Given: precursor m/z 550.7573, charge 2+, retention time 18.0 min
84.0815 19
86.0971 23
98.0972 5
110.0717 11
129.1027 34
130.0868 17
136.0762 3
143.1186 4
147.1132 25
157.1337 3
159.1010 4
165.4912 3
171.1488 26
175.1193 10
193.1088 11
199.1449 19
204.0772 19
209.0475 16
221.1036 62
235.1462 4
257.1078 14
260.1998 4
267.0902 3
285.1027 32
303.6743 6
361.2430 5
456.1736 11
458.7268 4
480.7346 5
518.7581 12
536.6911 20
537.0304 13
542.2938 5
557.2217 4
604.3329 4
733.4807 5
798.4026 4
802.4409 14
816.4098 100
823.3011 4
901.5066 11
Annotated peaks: y1+ +K 147.1132, y2+ +L 260.1998, y3+ +T 361.2430, y5+ +QD 604.3329, y7+ +PD 816.4098, b2+ +M(+15.99)H 285.1027, y1-H2O+ 129.1027, y1-NH3+ 130.0868, y7-H2O+ 798.4026, b2-CH4SO+ 221.1036, b2-H2O+ 267.0902, b7-H2O+ 823.3011, a2+ 257.1078, precursor-CH4SO++ 518.7581, PDQD internal 456.1736, PDQDT internal 557.2217, immonium K-NH3 84.0815, immonium L/I 86.0971, immonium H 110.0717
Hits: {"M(+15.99)HPDQDTLK": "99%"}
Chemical formula: C45H73N13O17S
Calculated monoisotopic mass: 1099.4968 Da
Backbone bonds with an ion: 5 of 8
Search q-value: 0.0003
Order not fixed by the main ion series: M1-H2, P3-D4, Q5-D6

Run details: Species sampled: Burkholderia sp. H5.7(2011). The sample: strain: SRS-46; genome: SAMN08567954; material: cells; treatment: untreated (no uranium); dose: 0 µM uranium; time: 1 day; medium: 4 M medium with 0.04% yeast extract. Digestion: trypsin. Instrument used: Q Exactive.